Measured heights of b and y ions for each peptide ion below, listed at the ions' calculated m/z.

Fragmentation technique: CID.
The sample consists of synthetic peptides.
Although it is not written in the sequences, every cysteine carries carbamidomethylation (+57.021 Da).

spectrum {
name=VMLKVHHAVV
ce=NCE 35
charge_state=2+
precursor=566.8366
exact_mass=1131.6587
m/z	height	Ion
217.15	1	y2
231.12	6	b2
344.20	3	b3
423.24	5	b7++
425.25	7	y4
451.78	12	y8++
458.76	38	b8++
472.30	1	b4
508.30	100	b9++
517.30	14	y9++
661.38	5	y6
708.42	10	b6
789.47	6	y7
845.48	5	b7
902.56	9	y8
916.52	6	b8
}

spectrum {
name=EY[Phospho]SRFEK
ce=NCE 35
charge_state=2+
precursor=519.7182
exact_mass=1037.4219
m/z	height	Ion
147.11	8	y1
276.16	11	y2
290.17	4	y4++
308.61	2	b4++
333.68	2	y5++
373.08	23	b2
382.14	5	b5++
423.22	25	y3
446.67	39	b6++
455.20	100	y6++
460.11	4	b3
579.32	4	y4
616.21	8	b4
666.36	59	y5
763.28	15	b5
892.32	57	b6
909.39	11	y6
}

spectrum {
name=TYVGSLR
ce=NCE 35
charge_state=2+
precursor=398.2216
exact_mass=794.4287
m/z	height	Ion
265.12	53	b2
266.17	7	y5++
364.19	18	b3
375.24	2	y3
432.26	33	y4
531.32	100	y5
}